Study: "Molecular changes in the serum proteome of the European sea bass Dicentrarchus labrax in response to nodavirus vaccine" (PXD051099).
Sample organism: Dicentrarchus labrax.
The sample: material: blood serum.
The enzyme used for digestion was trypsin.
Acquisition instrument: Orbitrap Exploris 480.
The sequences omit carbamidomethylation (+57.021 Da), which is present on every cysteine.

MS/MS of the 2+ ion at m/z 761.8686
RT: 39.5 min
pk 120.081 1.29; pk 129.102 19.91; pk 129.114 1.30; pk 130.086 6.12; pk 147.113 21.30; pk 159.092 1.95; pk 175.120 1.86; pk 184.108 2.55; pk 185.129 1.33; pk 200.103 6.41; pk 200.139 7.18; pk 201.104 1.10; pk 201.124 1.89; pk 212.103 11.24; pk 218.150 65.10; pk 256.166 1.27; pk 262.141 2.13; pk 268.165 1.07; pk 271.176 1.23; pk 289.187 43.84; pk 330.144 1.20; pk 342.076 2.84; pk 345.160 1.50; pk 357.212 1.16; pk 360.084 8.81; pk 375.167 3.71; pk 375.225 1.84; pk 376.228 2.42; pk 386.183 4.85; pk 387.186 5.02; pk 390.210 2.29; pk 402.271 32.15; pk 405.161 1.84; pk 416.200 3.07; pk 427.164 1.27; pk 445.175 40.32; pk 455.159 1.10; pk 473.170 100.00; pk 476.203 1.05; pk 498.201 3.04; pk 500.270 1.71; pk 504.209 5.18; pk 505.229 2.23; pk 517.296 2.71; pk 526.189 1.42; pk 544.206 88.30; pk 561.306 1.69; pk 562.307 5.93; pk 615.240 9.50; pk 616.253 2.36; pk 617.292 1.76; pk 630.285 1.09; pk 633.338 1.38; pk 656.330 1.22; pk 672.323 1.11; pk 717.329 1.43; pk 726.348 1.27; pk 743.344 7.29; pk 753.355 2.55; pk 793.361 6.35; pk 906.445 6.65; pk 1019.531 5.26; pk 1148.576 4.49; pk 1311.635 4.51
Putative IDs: {"[+26.0157]-ANYELLCKDNTR": 0.25}
Measured neutral mass: 1521.723 Da
Annotated peaks:
175.120 y1+
390.210 y3+
633.338 y5+
793.361 y6+
906.445 y7+
1019.531 y8+
1148.576 y9+
1311.635 y10+
656.330 y10++
212.103 b2+
375.167 b3+
504.209 b4+
617.292 b5+
184.108 a2+
753.355 prec-NH3++
129.114 imm. R